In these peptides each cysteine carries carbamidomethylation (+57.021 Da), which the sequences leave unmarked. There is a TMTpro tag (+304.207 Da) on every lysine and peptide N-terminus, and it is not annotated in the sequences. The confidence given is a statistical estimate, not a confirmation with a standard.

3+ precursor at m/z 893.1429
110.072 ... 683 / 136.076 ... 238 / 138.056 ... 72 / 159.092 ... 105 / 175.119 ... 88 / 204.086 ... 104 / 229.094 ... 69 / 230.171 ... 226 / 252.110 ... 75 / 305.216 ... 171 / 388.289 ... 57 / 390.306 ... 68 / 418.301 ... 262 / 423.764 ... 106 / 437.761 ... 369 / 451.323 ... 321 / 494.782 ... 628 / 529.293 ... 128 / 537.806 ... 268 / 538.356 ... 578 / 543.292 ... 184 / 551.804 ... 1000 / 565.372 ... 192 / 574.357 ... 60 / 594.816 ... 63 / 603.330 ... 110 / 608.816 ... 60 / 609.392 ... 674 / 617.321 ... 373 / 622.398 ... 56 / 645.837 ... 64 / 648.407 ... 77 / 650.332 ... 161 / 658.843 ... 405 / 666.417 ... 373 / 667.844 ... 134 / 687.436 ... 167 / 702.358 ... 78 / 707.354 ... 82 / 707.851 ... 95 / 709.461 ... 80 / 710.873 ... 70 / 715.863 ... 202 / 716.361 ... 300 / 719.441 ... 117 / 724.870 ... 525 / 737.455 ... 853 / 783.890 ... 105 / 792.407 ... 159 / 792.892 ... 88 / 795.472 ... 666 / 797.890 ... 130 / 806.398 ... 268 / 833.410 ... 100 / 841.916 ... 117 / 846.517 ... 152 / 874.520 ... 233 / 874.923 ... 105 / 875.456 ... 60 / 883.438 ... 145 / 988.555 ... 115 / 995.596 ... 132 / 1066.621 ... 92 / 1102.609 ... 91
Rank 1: LFTAHNNMTNYATVWASK (firm, 99%)
PTMs: only the fixed ones
Chemical formula: C109[13C]14H187N27[15N]4O33S
Monoisotopic mass: 2676.3979 Da
Bonds covered: 16 of 17
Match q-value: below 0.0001
From protein: ATP-dependent RNA helicase A (Dhx9, O70133)
Protein's organism: Mus musculus
Matched peaks: 110.072 imm. H; 136.076 imm. Y; 159.092 imm. W; 229.094 internal NN; 252.110 internal HN; 305.216 tag ion; 390.306 a1; 418.301 b1; 437.761 b5++; 451.323 y1; 494.782 b6++; 538.356 y2; 543.292 b7-NH3++; 551.804 b7++; 565.372 b2; 608.816 b8-NH3++; 609.392 y3; 617.321 b8++; 648.407 b3-H2O; 658.843 b9-H2O++; 666.417 b3; 667.844 b9++; 709.461 a4; 715.863 b10-H2O++; 716.361 b10-NH3++; 719.441 b4-H2O; 724.870 b10++; 737.455 b4; 795.472 y4; 797.890 b11-NH3++; 806.398 b11++; 833.410 b12-NH3++; 841.916 b12++; 846.517 a5; 874.520 b5; 883.438 b13-H2O++; 988.555 b6; 995.596 y6; 1066.621 y7; 1102.609 b7

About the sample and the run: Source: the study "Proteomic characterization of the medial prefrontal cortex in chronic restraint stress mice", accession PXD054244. The sample was taken from Mus musculus. The sample: material: medial prefrontal cortex. Protein digestion was performed with trypsin. The peptides were measured on Orbitrap Fusion Lumos.